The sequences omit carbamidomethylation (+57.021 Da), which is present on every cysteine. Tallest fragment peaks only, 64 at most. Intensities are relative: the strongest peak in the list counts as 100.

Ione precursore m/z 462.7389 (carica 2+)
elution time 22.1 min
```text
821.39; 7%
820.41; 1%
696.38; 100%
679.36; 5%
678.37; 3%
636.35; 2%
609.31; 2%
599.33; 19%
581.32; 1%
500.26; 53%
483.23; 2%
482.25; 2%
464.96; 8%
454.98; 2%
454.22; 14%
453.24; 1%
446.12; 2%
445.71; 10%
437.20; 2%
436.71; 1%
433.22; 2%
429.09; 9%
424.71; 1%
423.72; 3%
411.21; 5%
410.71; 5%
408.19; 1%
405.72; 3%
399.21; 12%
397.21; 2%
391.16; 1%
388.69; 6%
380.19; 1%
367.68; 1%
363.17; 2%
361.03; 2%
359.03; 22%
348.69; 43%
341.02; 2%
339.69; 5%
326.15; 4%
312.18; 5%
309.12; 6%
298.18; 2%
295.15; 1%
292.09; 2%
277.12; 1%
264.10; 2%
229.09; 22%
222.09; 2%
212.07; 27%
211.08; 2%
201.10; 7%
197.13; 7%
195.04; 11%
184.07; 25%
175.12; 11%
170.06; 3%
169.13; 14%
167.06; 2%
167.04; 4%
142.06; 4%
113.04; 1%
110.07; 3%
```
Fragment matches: 175.12 = y(1) | 312.18 = y(2) | 399.21 = y(3) | 500.26 = y(4) | 599.33 = y(5) | 696.38 = y(6) | 348.69 = y(6)²⁺ | 405.72 = y(7)²⁺ | 229.09 = b(2) | 326.15 = b(3) | 295.15 = y(2)-NH3 | 482.25 = y(4)-H2O | 483.23 = y(4)-NH3 | 581.32 = y(5)-H2O | 678.37 = y(6)-H2O | 679.36 = y(6)-NH3 | 339.69 = y(6)-H2O²⁺ | 397.21 = y(7)-NH3²⁺ | 211.08 = b(2)-H2O | 212.07 = b(2)-NH3 | 309.12 = b(3)-NH3 | 408.19 = b(4)-NH3 | 201.10 = a(2) | 454.22 = prec-NH3²⁺ | 169.13 = int. PV-CO | 197.13 = int. PV | 298.18 = int. PVT | 110.07 = immonium H
Proposed peptides:
1) NNPVTSHR [99%]
Modifications: none; Formula: C37H61N15O13; Precursor mass error: +6.4 ppm; Cleavages seen: 7 of 7; Species: Homo sapiens; Precursor neutral mass: 923.463 Da; Residues the ladder does not order: none

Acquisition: Material from Homo sapiens was analysed. The method of fragmentation was HCD.